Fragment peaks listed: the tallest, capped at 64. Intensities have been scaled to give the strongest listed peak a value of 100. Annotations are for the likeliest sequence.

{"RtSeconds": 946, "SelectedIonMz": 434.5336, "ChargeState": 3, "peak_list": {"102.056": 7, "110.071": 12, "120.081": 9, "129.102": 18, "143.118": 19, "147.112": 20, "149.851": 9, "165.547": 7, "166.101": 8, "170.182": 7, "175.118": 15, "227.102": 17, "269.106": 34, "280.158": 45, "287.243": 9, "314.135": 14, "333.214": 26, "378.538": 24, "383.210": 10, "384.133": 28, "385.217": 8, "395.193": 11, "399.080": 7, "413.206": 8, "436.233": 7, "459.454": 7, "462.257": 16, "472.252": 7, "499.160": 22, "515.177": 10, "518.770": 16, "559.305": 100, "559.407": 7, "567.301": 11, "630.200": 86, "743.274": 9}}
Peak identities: y1 +K at 147.11 | y3 +SV at 333.21 | y4 +E at 462.26 | y5 +P at 559.31 | y5++ at 280.16 | b2 +MH at 269.11 | b3 +D at 384.13 | b4 +M at 515.18 | b5 +D at 630.20 | b6 +I at 743.27 | y1-H2O at 129.10 | int(PE) at 227.10 | int(PES) at 314.14 | int(PESV) at 413.21 | int(HDMD) at 499.16 | E immonium at 102.06 | H immonium at 110.07
Top hit: MHDMDIPESVK [99%]
Monoisotopic mass: 1300.5792 Da
Mass error: -0.1 ppm
Share of listed intensity explained: 70%
Bond coverage: 8 of 10
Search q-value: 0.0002
Species: Eubacterium maltosivorans
Neutral mass: 1300.579 Da

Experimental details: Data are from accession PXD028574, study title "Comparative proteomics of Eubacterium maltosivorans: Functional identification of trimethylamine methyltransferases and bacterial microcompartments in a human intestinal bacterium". The sample comes from Eubacterium maltosivorans. Recorded for this sample: material: cells; medium: basal medium with 2.5 g/L peptone and 2.5 g/L yeast extract; time: late exponential phase. The protein sample was treated with trypsin for digestion. Instrument = Orbitrap Exploris 480; fragmentation = HCD.